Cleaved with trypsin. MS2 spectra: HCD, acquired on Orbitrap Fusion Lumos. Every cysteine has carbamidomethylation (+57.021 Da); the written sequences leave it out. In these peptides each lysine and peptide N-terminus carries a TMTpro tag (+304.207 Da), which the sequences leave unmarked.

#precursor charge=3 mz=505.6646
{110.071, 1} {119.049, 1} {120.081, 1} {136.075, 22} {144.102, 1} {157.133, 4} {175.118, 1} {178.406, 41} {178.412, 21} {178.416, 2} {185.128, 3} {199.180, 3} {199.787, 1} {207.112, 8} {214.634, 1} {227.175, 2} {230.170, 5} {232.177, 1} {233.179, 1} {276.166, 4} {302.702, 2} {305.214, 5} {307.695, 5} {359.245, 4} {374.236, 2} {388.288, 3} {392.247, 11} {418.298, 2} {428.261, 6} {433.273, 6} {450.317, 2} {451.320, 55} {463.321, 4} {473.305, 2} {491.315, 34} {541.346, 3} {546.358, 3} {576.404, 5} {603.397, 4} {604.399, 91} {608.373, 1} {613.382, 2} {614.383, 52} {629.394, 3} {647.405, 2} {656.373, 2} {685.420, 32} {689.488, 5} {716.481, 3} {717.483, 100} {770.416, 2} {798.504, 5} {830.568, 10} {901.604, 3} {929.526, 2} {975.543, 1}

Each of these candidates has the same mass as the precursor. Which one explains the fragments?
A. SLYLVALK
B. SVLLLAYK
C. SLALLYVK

Choice B (SVLLLAYK). b and y ion matches: 2 for A, 11 for B and 2 for C.

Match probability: 0.99
Ions assigned:
y1	451.320
y2	614.383
y2++	307.695
y3	685.420
y4	798.504
b1	392.247
b2	491.315
b3	604.399
b4	717.483
b5	830.568
b6	901.604
b2-H2O	473.305
a2	463.321
a3	576.404
a4	689.488
int(LA-CO)	157.133
int(LA)	185.128
int(LL-CO)	199.180
int(LL)	227.175
immonium Y	136.075
tag ion	305.214